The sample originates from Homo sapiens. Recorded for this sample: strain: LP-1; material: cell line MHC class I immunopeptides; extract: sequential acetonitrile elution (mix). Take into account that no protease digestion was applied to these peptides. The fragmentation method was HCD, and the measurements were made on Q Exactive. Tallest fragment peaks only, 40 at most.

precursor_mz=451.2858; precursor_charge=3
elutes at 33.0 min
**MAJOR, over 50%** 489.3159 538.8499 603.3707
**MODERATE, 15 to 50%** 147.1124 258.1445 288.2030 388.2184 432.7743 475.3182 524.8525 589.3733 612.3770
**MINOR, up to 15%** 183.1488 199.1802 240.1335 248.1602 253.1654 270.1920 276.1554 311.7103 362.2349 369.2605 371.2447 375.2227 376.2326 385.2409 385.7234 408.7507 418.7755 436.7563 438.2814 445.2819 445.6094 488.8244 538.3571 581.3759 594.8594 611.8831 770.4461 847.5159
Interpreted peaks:
603.3707  b10++
538.8499  b9++
489.3159  b8++
589.3733  y10-H2O++
147.1124  y1+
432.7743  b7++
258.1445  y2-H2O+
276.1554  y2+
376.2326  b6++
445.6094  p-NH3+++
253.1654  b2-NH3+
445.2819  p-H2O+++
311.7103  b5++
270.1920  b2+
847.5159  b7-NH3+
594.8594  b10-NH3++
375.2227  y3+
369.2605  b3+
Potential peptides:
* RLVPREIIVEK | 0.99
PTMs: none | Molecular formula: C61H110N18O16 | Error: +0.6 ppm | Share of listed intensity explained: 64% | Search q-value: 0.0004 | Protein's organism: Homo sapiens | Neutral mass: 1350.836 Da